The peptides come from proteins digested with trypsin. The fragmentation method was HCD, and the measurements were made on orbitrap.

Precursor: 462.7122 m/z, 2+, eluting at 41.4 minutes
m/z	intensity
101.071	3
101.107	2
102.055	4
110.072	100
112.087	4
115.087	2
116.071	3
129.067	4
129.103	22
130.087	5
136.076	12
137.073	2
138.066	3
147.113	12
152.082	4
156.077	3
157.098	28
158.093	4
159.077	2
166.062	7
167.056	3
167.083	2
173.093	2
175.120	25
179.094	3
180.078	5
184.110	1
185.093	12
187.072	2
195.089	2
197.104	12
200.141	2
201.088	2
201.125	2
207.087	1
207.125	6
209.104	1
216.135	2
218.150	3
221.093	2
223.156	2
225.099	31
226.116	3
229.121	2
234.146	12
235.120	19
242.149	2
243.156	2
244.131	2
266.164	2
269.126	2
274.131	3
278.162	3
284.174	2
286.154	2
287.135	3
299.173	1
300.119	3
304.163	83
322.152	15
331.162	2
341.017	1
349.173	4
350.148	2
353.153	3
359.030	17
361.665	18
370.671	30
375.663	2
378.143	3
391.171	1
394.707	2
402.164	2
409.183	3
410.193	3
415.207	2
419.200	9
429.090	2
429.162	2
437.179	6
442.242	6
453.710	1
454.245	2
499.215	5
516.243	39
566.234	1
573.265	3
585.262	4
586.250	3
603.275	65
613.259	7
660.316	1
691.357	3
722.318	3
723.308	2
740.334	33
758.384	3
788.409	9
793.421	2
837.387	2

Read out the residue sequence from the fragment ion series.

The 2+ precursor ion, m/z 462.7122, has neutral mass 923.410 Da.

With water plus a proton (19.018) as the starting point, the y ladder from the C-terminus reads:
y1 175.120: +156.102 = R
y2 304.163: +129.043 = E
y4 516.243: +212.080 = maybe D + P; order not shown
y5 603.275: +87.032 = S
y6 740.334: +137.059 = H
y7 837.387: +97.053 = P
From: last y ion; to: whole peptide (MH+); difference: 87.03 = S

Here is the b series, read from the N-terminus and starting from a proton (1.007):
b2 185.093: +184.086 = maybe P + S; order not shown
b3 322.152: +137.059 = H
b4 409.183: +87.031 = S

Sequence with mass gaps: SPHS[212.080]ER.

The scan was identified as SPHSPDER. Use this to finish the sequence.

- PD: calculated 212.080, observed 212.080
Peptide mass: 923.410 Da (calculated).

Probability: 99%
Annotation: 175.120 [y1], 304.163 [y2], 516.243 [y4], 603.275 [y5], 740.334 [y6], 370.671 [y6^2], 837.387 [y7], 419.200 [y7^2], 185.093 [b2], 322.152 [b3], 409.183 [b4], 158.093 [y1-17], 286.154 [y2-18], 287.135 [y2-17], 402.164 [y3-17], 499.215 [y4-17], 585.262 [y5-18], 586.250 [y5-17], 722.318 [y6-18], 723.308 [y6-17], 361.665 [y6-18^2], 410.193 [y7-18^2], 167.083 [b2-18], 391.171 [b4-18], 157.098 [a2], 453.710 [p-18^2], 197.104 [int HS-28], 207.087 [int HS-18], 207.125 [int PH-28], 225.099 [int HS], 235.120 [int PH], 300.119 [int SPD], 429.162 [int SPDE], 437.179 [int HSPD], 102.055 [imm(E)], 110.072 [imm(H)], 112.087 [imm(R-17)]